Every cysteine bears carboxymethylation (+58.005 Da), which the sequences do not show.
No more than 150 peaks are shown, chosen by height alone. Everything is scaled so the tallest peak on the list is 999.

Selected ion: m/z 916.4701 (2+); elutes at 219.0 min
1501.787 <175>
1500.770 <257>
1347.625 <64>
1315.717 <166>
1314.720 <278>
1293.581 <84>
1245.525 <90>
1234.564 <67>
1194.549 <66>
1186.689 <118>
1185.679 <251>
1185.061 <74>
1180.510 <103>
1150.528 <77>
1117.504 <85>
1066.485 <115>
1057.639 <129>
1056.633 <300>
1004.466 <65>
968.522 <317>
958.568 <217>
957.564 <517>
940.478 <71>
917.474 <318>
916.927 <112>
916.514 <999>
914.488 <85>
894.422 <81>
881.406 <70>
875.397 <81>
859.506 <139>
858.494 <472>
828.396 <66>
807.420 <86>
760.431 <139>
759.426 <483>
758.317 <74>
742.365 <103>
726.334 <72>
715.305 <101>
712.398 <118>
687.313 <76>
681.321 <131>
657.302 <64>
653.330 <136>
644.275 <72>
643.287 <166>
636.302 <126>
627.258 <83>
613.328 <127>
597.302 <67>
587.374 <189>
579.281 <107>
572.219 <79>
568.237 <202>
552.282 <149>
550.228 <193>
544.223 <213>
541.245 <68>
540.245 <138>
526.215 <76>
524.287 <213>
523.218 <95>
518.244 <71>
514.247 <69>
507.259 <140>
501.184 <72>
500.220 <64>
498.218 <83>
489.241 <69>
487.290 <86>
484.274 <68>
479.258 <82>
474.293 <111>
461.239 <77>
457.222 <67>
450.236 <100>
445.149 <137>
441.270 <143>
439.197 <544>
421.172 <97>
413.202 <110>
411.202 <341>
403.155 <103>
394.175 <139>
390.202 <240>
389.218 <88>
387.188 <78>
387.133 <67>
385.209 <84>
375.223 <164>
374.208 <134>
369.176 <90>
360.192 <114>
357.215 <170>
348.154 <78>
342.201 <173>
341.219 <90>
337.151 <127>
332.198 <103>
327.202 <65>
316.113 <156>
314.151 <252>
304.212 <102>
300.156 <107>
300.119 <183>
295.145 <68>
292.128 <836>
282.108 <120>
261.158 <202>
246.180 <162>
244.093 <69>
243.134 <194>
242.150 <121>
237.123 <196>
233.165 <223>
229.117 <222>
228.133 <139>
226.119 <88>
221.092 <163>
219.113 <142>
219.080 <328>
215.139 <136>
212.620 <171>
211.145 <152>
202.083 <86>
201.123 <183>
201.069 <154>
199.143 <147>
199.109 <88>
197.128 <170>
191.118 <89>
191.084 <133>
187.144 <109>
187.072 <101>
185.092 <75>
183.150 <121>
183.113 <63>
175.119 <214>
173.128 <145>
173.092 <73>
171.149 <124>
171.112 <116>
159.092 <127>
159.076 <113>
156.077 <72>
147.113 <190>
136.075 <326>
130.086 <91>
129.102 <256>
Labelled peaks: 129.102 -> y1-18 | 130.086 -> y1-17 | 147.113 -> y1 | 191.084 -> a2 | 201.069 -> b2-18 | 219.080 -> b2 | 246.180 -> y2 | 300.156 -> IN[Deamidated]A internal | 314.151 -> b3-18 | 316.113 -> N[Deamidated]AE internal | 342.201 -> LVE internal | 357.215 -> y3-18 | 375.223 -> y3 | 385.209 -> VGDL internal | 387.188 -> SIN[Deamidated]A internal | 441.270 -> LVEV internal | 474.293 -> y4 | 500.220 -> b5-18 | 587.374 -> y5 | 759.426 -> y7 | 760.431 -> y7 iso1 | 858.494 -> y8 | 957.564 -> y9 | 958.568 -> y9 iso1 | 1056.633 -> y10 | 1057.639 -> y10 iso1 | 1185.679 -> y11 | 1186.689 -> y11 iso1 | 1314.720 -> y12 | 1315.717 -> y12 iso1 | 1500.770 -> y14
Likeliest peptide: MSIN[Deamidated]AEEVVVGDLVEVK
Est. probability: 98%
Mods: deamidation on N4
Elemental formula: C79H134N18O29S
Calculated mass: 1830.9285 Da
Explained intensity: 28%
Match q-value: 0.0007
Protein: Sodium/potassium-transporting ATPase subunit alpha (ATP1A1, F7I861)
Precursor neutral mass: 1830.926 Da
Order not shown by the fragments: M1-S2, N4-A5, G11-D12

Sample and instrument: The study's record names Callithrix jacchus and Mus musculus. Postsynaptic density purified by differential and sucrose gradient centrifugation; reduction, carboxymethylation, desalting, trypsin digestion; nano-LC C18 250 min gradient on Q Exactive HF-X, positive mode, top-10 data-dependent acquisition, label-free quantification. Recorded for this sample: health: normal; time: adult; extract: postsynaptic density fraction. enzyme=trypsin. The measurements used Q Exactive HF-X as the mass spectrometer and HCD for fragmentation.